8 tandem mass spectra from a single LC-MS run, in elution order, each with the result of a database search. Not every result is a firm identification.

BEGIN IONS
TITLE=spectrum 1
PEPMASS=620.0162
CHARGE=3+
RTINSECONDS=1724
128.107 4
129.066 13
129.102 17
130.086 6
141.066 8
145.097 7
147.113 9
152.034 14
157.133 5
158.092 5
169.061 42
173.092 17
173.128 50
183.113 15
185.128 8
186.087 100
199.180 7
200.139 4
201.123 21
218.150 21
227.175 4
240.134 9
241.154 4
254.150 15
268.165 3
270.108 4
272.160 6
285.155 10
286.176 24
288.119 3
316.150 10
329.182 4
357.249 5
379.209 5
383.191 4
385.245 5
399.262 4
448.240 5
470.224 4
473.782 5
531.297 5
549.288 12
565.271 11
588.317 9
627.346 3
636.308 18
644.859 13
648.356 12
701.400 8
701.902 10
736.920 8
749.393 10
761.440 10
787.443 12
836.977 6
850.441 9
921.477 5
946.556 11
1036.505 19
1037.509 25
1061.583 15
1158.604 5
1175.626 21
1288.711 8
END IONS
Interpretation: GQVTALLNN(+0.98)GKIVTTEAK
Confidence: very high
Bond coverage: 14 of 17 | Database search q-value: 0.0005 | Protein match: Large ribosomal subunit protein bL17 (rplQ, C7GCX2) | Position in protein: 20-37 | Stretches of unproven order: G1-Q2, G10-K11, T15-E16
Peak assignments: 129.102 -> y1-H2O; 130.086 -> y1-NH3; 145.097 -> int TA-CO; 147.113 -> y1; 157.133 -> int AL-CO; 158.092 -> a2; 169.061 -> b2-NH3; 173.092 -> int TA; 185.128 -> int AL; 186.087 -> b2; 199.180 -> int LL-CO; 200.139 -> y2-H2O; 201.123 -> y2-NH3; 218.150 -> y2; 227.175 -> int LL; 254.150 -> int VTA-H2O; 268.165 -> int TAL-H2O; 272.160 -> int VTA; 285.155 -> b3; 286.176 -> int TAL; 329.182 -> y3-H2O; 385.245 -> int VTAL; 399.262 -> int TALL; 448.240 -> y4; 473.782 -> y9++; 531.297 -> y10++; 549.288 -> y5; 588.317 -> y11++; 644.859 -> y12++; 648.356 -> y6; 701.400 -> y13++; 701.902 -> y13++ 13C; 736.920 -> y14++; 761.440 -> y7; 787.443 -> y15++; 836.977 -> y16++; 946.556 -> y9; 1061.583 -> y10; 1158.604 -> y11-NH3; 1175.626 -> y11; 1288.711 -> y12

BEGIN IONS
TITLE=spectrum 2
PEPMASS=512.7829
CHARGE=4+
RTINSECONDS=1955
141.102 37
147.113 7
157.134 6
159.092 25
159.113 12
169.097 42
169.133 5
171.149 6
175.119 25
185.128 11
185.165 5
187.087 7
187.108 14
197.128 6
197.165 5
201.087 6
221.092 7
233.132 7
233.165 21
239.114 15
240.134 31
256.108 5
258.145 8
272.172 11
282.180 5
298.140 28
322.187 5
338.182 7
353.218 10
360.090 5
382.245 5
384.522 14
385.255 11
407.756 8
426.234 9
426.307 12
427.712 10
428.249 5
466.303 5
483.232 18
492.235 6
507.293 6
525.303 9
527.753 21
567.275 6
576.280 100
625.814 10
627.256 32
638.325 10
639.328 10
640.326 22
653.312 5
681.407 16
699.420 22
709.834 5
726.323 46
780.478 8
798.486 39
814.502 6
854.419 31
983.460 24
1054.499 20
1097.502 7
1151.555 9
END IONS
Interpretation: none found

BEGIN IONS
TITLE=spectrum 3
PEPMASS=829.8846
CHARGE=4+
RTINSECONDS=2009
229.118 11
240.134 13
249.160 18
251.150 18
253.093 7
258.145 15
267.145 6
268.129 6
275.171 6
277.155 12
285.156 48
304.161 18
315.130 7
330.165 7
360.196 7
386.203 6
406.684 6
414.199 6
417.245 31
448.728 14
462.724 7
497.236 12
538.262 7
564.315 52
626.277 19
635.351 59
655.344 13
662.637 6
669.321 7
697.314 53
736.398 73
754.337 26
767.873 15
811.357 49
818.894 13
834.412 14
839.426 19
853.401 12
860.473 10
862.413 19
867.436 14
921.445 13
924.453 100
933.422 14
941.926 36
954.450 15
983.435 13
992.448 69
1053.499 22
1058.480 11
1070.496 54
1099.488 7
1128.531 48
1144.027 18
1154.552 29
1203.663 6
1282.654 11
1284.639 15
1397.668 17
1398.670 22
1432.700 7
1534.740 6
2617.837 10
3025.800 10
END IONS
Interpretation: FDFEHYEKESYQGHSVVNYTVSEDFTR as its M+3 isotope
Confidence: low
Close rivals: FDFEHYEKESYQGHSVVN(+0.98)YTVSEDFTR as its M+2 isotope - very low
Peak assignments, assuming the first: 538.262 -> y4; 754.337 -> y6; 818.894 -> y14-NH3++; 853.401 -> y7; 954.450 -> y8; 983.435 -> b16-H2O++; 1099.488 -> y9-H2O

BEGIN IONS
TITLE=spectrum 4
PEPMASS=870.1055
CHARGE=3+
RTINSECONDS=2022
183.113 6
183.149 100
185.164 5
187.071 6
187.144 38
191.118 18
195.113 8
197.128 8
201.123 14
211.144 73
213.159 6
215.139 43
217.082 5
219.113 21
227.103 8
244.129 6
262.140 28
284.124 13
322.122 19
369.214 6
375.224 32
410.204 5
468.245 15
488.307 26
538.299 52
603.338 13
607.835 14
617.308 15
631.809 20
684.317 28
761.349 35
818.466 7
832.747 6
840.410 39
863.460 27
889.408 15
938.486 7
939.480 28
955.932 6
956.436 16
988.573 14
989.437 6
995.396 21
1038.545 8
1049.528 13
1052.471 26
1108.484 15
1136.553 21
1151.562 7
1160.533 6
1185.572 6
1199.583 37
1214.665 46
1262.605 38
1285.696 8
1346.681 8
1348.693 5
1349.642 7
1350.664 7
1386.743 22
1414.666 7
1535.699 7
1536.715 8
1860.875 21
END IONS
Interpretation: ISESM(+15.99)TSENLITAPEGITLEEAKK as its M+1 isotope
Confidence: high
Bond coverage: 8 of 23 | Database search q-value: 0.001 | Protein match: Inosine-5'-monophosphate dehydrogenase (guaB, C7GAD8) | Position in protein: 148-171 | Stretches of unproven order: I1-S2, E3-N9, P14-E15, G16-I17, T18-K24
Peak assignments: 183.113 -> b2-H2O; 201.123 -> b2; 607.835 -> y11++; 818.466 -> y7; 988.573 -> y9; 995.396 -> b9; 1108.484 -> b10; 1214.665 -> y11; 1285.696 -> y12; 1386.743 -> y13

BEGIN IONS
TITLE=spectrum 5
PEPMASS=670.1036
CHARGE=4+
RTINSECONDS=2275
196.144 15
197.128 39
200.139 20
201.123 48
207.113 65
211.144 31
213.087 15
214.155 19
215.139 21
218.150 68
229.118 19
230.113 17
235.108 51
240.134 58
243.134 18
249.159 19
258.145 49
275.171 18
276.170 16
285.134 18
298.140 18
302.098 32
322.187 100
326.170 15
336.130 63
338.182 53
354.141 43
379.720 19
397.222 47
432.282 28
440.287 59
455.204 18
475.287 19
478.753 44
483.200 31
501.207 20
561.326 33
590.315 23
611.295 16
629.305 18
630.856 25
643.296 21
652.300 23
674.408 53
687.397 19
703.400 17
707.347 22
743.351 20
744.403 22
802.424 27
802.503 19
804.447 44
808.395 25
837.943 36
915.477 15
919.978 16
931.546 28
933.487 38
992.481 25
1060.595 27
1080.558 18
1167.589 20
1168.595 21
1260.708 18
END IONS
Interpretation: ESHFKPLYADDLSLEEKIETIAK as its M+1 isotope
Confidence: very high
Bond coverage: 14 of 22 | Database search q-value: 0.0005 | Protein match: Formate--tetrahydrofolate ligase (fhs, C7GE64) | Position in protein: 431-453 | Stretches of unproven order: E1-H3, P6-Y8, S13-L14, T20-I21, A22-K23
Peak assignments: 200.139 -> y2-H2O; 201.123 -> y2-NH3; 218.150 -> y2; 302.098 -> int ADD; 336.130 -> b3-H2O; 354.141 -> b3; 432.282 -> y4; 483.200 -> b4-H2O; 501.207 -> b4; 561.326 -> y5; 611.295 -> b5-H2O; 629.305 -> b5; 630.856 -> y11++; 643.296 -> b11-H2O++; 652.300 -> b11++; 674.408 -> y6; 687.397 -> y12++; 743.351 -> b13-H2O++; 802.424 -> y14++; 802.503 -> y7; 837.943 -> y15++; 931.546 -> y8; 1060.595 -> y9; 1260.708 -> y11

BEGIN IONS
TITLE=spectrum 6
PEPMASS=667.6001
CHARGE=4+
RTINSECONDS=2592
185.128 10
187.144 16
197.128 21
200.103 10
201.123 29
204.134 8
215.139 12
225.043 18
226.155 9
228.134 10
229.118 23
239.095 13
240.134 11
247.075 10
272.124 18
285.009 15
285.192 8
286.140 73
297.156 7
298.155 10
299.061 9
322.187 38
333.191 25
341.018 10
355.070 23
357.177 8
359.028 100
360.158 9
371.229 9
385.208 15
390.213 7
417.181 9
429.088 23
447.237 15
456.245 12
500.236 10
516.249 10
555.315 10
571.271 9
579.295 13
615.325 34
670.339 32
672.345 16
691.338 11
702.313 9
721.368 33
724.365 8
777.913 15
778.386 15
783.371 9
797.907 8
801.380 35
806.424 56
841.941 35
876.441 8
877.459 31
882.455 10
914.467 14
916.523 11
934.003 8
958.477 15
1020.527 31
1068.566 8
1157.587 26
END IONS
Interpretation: VADLGVDMLAAGIGNIHGK(+57.02)YPANWK
Confidence: moderate
Peak assignments: 185.128 -> int LA; 200.103 -> int AAG; 201.123 -> int DL-CO; 228.134 -> int NI; 229.118 -> int DL; 247.075 -> int DM; 272.124 -> int GVD; 286.140 -> b3; 333.191 -> y2; 357.177 -> int ADLG; 360.158 -> int DML; 385.208 -> int DLGV; 447.237 -> y3; 456.245 -> b5; 555.315 -> b6; 579.295 -> y9++; 615.325 -> y5; 670.339 -> b7; 721.368 -> y12++; 777.913 -> y13++; 778.386 -> y6; 783.371 -> b8-H2O; 797.907 -> y14-NH3++; 801.380 -> b8; 806.424 -> y14++; 841.941 -> y15++; 877.459 -> y16++; 914.467 -> b9; 934.003 -> y17++; 1020.527 -> y8; 1157.587 -> y9

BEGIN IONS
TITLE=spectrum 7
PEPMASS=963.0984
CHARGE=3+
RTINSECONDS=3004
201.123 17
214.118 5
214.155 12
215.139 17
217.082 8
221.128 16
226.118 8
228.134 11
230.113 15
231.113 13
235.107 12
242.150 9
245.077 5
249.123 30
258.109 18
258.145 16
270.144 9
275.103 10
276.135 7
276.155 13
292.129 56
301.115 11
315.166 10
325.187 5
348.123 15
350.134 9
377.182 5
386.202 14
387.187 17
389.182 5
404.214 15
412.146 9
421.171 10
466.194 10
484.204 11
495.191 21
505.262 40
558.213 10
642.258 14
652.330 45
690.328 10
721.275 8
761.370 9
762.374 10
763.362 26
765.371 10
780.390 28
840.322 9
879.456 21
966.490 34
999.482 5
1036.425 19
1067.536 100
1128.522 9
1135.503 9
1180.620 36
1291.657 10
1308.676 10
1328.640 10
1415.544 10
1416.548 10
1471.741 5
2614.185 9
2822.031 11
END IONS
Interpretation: FTMDFSEN(+0.98)GQAGEYQITSVQFTQEK as its M+1 isotope
Confidence: high
Close rivals: FTMDFSENGQ(+0.98)AGEYQITSVQFTQEK as its M+1 isotope - very low
Bond coverage: 14 of 24 | Protein match: N-acetylmuramoyl-L-alanine amidase (cwlC, C7G9H6) | Position in protein: 229-253 | Stretches of unproven order: F1-T2, M3-D4, S6-E13, E24-K25
Peak assignments, assuming the first: 214.155 -> int QI-CO; 215.139 -> int IT; 217.082 -> int SE; 221.128 -> a2; 228.134 -> int VQ; 230.113 -> int TQ; 231.113 -> b2-H2O; 235.107 -> int FS; 242.150 -> int QI; 245.077 -> int EN(+0.98); 249.123 -> b2; 258.109 -> int QE; 258.145 -> y2-H2O; 276.135 -> int QF; 276.155 -> y2; 292.129 -> int YQ; 301.115 -> int N(+0.98)GQ; 315.166 -> int SVQ; 348.123 -> int TMD; 350.134 -> int DFS; 377.182 -> int QFT; 386.202 -> y3-H2O; 387.187 -> y3-NH3; 404.214 -> y3; 421.171 -> int EYQ; 495.191 -> b4; 505.262 -> y4; 642.258 -> b5; 652.330 -> y5; 762.374 -> y6-H2O; 763.362 -> y6-NH3; 780.390 -> y6; 840.322 -> b7-H2O; 879.456 -> y7; 966.490 -> y8; 1067.536 -> y9; 1180.620 -> y10; 1291.657 -> y11-NH3; 1308.676 -> y11; 1415.544 -> b13; 1416.548 -> b13 13C; 1471.741 -> y12

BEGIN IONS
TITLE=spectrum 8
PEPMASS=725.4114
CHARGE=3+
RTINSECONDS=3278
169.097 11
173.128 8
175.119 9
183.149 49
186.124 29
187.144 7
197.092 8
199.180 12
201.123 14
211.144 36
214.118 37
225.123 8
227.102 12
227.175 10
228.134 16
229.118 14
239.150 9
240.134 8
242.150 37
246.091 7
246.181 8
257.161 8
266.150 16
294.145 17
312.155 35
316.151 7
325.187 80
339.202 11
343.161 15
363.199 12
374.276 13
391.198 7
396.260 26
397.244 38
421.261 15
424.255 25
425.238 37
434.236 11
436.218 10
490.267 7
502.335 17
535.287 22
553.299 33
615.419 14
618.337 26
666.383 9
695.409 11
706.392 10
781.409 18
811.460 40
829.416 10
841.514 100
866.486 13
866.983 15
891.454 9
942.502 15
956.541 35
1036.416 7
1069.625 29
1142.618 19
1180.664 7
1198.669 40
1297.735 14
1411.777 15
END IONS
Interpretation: KGIPLEEVESVDSIVQRFK as its M+1 isotope
Confidence: very low
Close rivals: NKVHAVFDIAKGGAVISGVYK as its M+1 isotope - very low
Peak assignments, assuming the first: 169.097 -> b2-NH3; 186.124 -> b2; 339.202 -> y5++; 396.260 -> b4; 425.238 -> b8-NH3++; 866.486 -> b8

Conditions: Species sampled: Roseburia intestinalis L1-82. Mid-exponential cultures; bead-beating lysis, TCA precipitation, SDS-PAGE cut into five slices, in-gel tryptic digestion, C18 ZipTip desalting; nanoLC-MS/MS on Q Exactive; MaxQuant label-free quantification. Experimental condition: strain: L1-82; genome: PRJNA30005; medium: YCFA with 0.5% acetylated galactoglucomannan; time: mid-exponential phase. Proteolytic enzyme: trypsin. Tandem mass spectra were obtained on Q Exactive by means of HCD fragmentation.